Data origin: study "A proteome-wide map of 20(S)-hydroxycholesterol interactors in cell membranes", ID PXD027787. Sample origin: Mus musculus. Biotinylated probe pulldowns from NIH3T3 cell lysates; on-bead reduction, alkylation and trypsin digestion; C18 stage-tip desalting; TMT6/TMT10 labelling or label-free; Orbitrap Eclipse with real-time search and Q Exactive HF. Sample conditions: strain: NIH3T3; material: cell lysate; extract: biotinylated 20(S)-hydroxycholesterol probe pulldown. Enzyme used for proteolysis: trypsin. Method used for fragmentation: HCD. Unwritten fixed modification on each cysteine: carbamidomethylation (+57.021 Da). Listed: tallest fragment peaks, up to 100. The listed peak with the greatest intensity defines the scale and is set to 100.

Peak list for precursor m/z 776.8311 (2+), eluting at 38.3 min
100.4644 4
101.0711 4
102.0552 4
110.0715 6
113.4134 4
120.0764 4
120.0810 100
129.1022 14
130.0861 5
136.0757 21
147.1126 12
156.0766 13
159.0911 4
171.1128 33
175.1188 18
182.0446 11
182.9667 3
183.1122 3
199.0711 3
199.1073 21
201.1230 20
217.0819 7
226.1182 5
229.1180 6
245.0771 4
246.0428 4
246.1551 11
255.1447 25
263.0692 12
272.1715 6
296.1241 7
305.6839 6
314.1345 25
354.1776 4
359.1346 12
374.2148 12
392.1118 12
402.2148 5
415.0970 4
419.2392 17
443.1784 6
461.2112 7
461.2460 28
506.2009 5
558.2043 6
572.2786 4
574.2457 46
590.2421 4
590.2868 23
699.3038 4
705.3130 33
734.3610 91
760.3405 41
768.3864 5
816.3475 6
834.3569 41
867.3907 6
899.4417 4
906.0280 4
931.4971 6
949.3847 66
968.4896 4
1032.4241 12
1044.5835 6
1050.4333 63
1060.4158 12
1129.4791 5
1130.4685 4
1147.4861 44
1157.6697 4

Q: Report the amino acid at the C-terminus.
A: R (arginine).

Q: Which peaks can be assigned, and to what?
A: 101.0711 (immonium Q); 102.0552 (immonium E); 120.0810 (immonium F); 171.1128 (int(PT-CO)); 175.1188 (y1); 199.0711 (int(TD-H2O)); 199.1073 (int(PT)); 217.0819 (int(TD)); 245.0771 (int(DE)); 246.1551 (y2); 296.1241 (int(PTD-H2O)); 314.1345 (int(PTD)); 374.2148 (y4); 443.1784 (int(PTDE)); 461.2460 (y5); 558.2043 (int(PTDED)); 572.2786 (y6-H2O); 574.2457 (y11^2); 590.2868 (y6); 705.3130 (y7); 816.3475 (y8-H2O); 834.3569 (y8); 949.3847 (y9); 1032.4241 (y10-H2O); 1050.4333 (y10); 1129.4791 (y11-H2O); 1130.4685 (y11-NH3); 1147.4861 (y11)

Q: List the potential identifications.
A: (pyro)-QFFPTDEDESGAAR [99%]